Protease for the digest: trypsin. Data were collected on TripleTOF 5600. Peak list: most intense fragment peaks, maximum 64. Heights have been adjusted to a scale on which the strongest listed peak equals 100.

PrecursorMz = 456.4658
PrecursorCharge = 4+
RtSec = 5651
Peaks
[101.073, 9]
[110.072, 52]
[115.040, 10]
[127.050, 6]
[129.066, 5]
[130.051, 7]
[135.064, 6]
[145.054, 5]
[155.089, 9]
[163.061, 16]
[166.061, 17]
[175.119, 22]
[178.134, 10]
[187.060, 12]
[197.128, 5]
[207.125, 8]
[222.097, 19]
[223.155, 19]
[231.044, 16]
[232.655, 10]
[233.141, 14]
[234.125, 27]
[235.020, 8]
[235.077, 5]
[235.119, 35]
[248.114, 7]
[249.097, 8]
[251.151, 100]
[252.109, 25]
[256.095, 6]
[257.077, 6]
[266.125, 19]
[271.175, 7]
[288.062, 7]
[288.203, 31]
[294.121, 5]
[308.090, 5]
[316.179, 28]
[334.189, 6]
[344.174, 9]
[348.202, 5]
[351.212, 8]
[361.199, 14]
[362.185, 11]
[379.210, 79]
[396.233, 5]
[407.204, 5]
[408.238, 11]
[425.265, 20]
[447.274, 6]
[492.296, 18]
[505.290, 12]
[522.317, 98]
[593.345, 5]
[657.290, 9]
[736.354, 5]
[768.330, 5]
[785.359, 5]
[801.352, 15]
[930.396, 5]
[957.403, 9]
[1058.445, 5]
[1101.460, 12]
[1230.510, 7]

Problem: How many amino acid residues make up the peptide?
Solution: 13 residues long.

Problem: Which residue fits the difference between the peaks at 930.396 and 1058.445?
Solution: gap=128.049; residue=glutamine (Q); residue mass=128.059

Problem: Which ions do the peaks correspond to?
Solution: 251.151 = b2, 522.317 = y4, 379.210 = b3, 110.072 = imm(H), 235.119 = internal-PH, 288.203 = y2, 175.119 = y1, 425.265 = y3, 266.125 = internal-HQ, 223.155 = a2, 492.296 = b4, 233.141 = b2-H2O, 361.199 = b3-H2O, 505.290 = y4-NH3, 408.238 = y3-NH3, 362.185 = b3-NH3, 101.073 = imm(Q), 207.125 = internal-PH-CO, 351.212 = a3, 1230.510 = y8, 271.175 = y2-NH3, 593.345 = b5, 768.330 = b11²⁺, 1058.445 = y6, 930.396 = y5, 348.202 = internal-PHL

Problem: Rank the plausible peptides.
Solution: LHQITGDQC[+305.0682]PHLR
Reliability: fairly confident, 90%

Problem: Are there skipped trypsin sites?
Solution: None were missed.

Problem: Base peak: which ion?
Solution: The signal at m/z 251.151 is annotated b2: the first 2 residues (LH), charge 1+.

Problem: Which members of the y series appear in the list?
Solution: y1, y2, y3, y4, y5, y6 and y8.